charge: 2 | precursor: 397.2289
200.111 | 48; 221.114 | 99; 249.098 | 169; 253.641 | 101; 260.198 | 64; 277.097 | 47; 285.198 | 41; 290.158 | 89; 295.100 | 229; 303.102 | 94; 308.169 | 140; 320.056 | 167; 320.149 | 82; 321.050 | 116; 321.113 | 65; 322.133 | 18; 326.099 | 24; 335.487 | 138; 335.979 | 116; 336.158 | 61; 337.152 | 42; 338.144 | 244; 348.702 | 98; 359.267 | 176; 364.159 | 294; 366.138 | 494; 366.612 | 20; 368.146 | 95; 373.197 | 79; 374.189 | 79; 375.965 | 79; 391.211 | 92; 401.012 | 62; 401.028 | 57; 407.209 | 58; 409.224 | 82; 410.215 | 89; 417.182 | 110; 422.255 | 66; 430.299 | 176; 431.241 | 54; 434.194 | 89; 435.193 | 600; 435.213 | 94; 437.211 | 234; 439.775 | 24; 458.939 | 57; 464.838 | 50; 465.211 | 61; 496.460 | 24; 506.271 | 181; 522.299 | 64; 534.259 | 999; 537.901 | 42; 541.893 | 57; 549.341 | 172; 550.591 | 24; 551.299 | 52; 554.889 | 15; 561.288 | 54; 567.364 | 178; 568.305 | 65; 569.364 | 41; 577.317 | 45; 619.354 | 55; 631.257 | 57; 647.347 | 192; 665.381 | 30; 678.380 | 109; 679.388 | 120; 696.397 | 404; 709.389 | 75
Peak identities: 260.20: y2; 308.17: internal-HAV; 336.16: a3; 338.14: internal-EHA; 348.70: y6++; 359.27: y3; 364.16: b3; 417.18: b4-H2O; 430.30: y4; 435.19: b4; 437.21: internal-EHAV; 506.27: a5; 534.26: b5; 567.36: y5; 619.35: a6; 647.35: b6; 678.38: y6-H2O; 696.40: y6
Peptide matches:
1. PEHAVLK 0.99
PTMs: none
Formula: C36H60N10O10
Calculated mass: 792.4494 Da
Error: -7.7 ppm
Bond coverage: 6 of 6
From protein: Heterogeneous nuclear ribonucleoprotein U (HNRNPU, A2VDN7)
Species: Bos taurus
Neutral mass: 792.443 Da
Cleavage: one end was not made by the enzyme

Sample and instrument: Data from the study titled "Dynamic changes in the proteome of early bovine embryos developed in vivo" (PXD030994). Source organism: Bos taurus. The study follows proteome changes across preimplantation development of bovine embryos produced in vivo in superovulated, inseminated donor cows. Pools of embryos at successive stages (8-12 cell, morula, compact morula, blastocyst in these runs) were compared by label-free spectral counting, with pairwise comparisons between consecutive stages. Sample details: strain: Holstein (donor dams); material: pooled embryos; setting: developed in vivo; time: blastocyst. Digested with trypsin. The peptides were measured on timsTOF Pro.